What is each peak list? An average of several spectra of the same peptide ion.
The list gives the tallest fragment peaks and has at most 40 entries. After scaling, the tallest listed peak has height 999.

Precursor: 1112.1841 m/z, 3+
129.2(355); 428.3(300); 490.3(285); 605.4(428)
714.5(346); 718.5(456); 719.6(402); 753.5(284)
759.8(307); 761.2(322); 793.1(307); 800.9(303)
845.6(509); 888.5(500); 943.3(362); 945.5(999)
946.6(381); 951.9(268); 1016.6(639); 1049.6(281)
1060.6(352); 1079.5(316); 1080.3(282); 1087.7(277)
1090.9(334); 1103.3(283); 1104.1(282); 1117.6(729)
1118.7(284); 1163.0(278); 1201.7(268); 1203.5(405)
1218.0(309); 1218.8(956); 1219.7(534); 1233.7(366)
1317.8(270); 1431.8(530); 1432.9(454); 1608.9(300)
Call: RAAEGQTSSGASEGNTNANVN(+0.98)VTGN(+0.98)GGLLDDISR
Assignment confidence: about even, 45%
Other contenders: RAAEGQTSSGASEGN(+0.98)TNANVNVTGN(+0.98)GGLLDDISR (less likely, 25%); RAAEGQTSSGASEGNTNAN(+0.98)VNVTGN(+0.98)GGLLDDISR (less likely, 10%); RAAEGQTSSGASEGNTN(+0.98)ANVNVTGN(+0.98)GGLLDDISR (less likely, 10%)
Fragment matches, taking the likeliest candidate:
a1: 129.2
b4: 428.3
y4: 490.3
y5: 605.4
b7: 714.5
y6: 718.5
b17-H2O++: 800.9
b18++: 845.6
b9 or y8: 888.5
y9 or b10: 945.5
b20++: 951.9
b11: 1016.6
y10: 1060.6
y11: 1117.6
y11 M+1: 1118.7
y12-NH3: 1201.7
y12: 1218.8
y12 M+1: 1219.7
y13: 1317.8

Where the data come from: Sample organism: Zea mays. Peptides were fragmented with HCD. The fragment scans are low resolution (about ±0.5 m/z).